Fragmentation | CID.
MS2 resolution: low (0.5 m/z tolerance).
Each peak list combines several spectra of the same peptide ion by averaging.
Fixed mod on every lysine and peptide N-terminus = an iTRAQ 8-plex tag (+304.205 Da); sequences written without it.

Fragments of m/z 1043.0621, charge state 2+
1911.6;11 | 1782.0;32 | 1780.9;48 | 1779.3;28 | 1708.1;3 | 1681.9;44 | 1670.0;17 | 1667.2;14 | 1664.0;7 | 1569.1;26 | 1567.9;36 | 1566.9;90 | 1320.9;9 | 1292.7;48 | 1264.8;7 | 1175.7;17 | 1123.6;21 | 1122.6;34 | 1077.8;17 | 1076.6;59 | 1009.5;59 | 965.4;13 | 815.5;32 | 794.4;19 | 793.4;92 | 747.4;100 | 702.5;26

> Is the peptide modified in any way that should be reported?
No reportable modification.

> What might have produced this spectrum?
VDLDYVLGIGGFDLER (confidence 99%)

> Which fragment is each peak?
b4	747.4
y7	793.4
y7 13C	794.4
b6	1009.5
y10	1076.6
y10 13C	1077.8
b7	1122.6
b7 13C	1123.6
y11	1175.7
a9	1264.8
b9	1292.7
y12-H2O	1320.9
y14	1566.9
y14 13C	1567.9
y15-H2O	1664.0
y15	1681.9